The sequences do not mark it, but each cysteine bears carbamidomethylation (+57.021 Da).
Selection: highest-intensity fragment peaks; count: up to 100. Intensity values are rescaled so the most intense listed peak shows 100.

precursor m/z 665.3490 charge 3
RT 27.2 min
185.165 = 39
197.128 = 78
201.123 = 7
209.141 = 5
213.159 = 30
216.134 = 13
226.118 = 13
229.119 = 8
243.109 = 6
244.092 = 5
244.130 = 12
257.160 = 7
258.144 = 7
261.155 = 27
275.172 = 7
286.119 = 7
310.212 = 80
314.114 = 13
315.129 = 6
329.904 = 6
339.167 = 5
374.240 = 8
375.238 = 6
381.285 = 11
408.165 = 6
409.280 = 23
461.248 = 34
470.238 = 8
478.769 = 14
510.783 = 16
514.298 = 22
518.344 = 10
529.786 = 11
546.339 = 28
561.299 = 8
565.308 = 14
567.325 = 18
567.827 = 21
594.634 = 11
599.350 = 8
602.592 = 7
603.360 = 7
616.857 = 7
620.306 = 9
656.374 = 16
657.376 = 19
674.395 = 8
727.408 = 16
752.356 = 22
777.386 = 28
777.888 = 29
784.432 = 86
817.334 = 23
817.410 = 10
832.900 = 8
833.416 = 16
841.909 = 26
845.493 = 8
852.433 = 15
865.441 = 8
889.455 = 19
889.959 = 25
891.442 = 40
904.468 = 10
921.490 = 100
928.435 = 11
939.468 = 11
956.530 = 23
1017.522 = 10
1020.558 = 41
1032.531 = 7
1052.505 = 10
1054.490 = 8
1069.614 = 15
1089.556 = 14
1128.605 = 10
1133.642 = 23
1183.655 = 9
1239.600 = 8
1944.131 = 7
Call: LVVEGGLSGKDSPGHGETVR 90%
Mods: none; Precursor error: +1.2 ppm; Intensity explained: 21%; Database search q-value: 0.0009; Species: Chaetomium thermophilum; Residues whose order the peaks leave open: L1-V2, G5-S8, G9-K10, P13-H15, G16-E17, T18-R20
Peak assignments:
ion	m/z
y18++	891.442
a2+	185.165
b2+	213.159
y16++ iso1	777.888
y16++	777.386
y17++	841.909
y8+	852.433
y4-NH3++	244.130
y18+++	594.634
y9+	939.468
y12++	620.306
y17-H2O++	832.900
y5+	561.299
y10+	1054.490
y12+	1239.600
y9++	470.238
y2-NH3+	257.160
y3+	375.238

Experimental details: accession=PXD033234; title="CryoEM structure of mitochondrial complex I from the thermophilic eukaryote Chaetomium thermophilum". The analysed material came from Thermochaetoides thermophila. Conditions of this sample: material: purified mitochondrial complex I. The sample was digested using trypsin. How were the spectra acquired? On Orbitrap Fusion Lumos, using HCD.